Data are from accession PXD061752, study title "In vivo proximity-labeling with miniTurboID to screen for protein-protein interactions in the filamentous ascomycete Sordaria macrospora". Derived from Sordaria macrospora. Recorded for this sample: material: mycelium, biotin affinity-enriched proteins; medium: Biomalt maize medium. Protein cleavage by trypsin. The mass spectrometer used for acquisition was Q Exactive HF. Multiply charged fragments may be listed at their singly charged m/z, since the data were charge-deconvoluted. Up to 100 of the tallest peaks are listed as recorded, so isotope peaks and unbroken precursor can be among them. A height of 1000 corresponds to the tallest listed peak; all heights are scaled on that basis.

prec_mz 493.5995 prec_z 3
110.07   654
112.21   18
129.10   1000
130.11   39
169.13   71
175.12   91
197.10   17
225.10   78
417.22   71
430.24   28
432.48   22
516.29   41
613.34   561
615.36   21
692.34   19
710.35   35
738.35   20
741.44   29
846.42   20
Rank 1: HSNQTGLKPVNQR, probability 99%
Calculated mass: 1477.7750 Da
Mass error: +1.1 ppm
Explained intensity: 55%
Backbone bonds with an ion: 6 of 12
Neutral mass: 1477.777 Da
Order taken from the database: H1-S2, N3-L7, N11-Q12
Fragment matches: 110.07 (H immonium); 175.12 (y1); 197.10 (a2); 225.10 (b2); 417.22 (y3); 516.29 (y4); 613.34 (y5); 738.35 (b7); 741.44 (y6)